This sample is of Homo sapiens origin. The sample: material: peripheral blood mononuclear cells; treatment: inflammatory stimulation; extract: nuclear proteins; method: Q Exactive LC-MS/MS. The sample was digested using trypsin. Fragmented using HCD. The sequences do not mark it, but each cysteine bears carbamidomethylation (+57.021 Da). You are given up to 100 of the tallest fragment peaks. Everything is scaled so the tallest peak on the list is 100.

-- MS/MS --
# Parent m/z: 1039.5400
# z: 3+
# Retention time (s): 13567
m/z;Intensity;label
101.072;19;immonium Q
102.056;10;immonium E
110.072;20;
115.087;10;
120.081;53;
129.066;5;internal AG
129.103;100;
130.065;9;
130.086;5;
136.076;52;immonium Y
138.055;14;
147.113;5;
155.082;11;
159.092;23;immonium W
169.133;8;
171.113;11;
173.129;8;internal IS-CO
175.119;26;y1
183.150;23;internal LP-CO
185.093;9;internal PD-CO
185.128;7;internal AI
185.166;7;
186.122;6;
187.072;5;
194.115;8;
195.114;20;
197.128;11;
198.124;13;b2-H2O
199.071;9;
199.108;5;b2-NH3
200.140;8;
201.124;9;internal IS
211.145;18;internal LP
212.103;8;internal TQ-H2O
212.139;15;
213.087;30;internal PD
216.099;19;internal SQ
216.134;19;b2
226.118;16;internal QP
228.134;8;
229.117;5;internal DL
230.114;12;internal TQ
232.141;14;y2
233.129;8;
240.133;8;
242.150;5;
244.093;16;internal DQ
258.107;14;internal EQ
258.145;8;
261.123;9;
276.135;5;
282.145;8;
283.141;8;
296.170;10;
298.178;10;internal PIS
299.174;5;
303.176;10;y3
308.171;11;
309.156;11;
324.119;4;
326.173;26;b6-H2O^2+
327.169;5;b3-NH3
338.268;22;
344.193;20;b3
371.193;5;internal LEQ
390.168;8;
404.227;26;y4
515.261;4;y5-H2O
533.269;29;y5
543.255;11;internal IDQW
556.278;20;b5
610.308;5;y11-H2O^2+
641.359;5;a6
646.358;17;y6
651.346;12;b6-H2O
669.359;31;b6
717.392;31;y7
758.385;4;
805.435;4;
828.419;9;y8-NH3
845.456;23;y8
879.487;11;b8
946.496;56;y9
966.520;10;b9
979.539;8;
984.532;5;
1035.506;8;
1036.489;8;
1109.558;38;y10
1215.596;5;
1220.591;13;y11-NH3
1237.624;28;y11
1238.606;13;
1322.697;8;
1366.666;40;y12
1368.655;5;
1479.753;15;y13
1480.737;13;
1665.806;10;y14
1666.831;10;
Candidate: KSQPDLPISKIDQWLEQYTQAIETAGR picked at isotope +1 [strong]
Modified residues: none
Molecular formula: C138H219N37O45
Calculated mass: 3114.5986 Da
Share of listed intensity explained: 61%
Cleavages seen: 20 of 26
Protein match: Lymphocyte-specific protein 1 (LSP1, P33241)
Location: 217-243
Organism: Homo sapiens
Precursor neutral mass: 3115.598 Da (M+1 peak)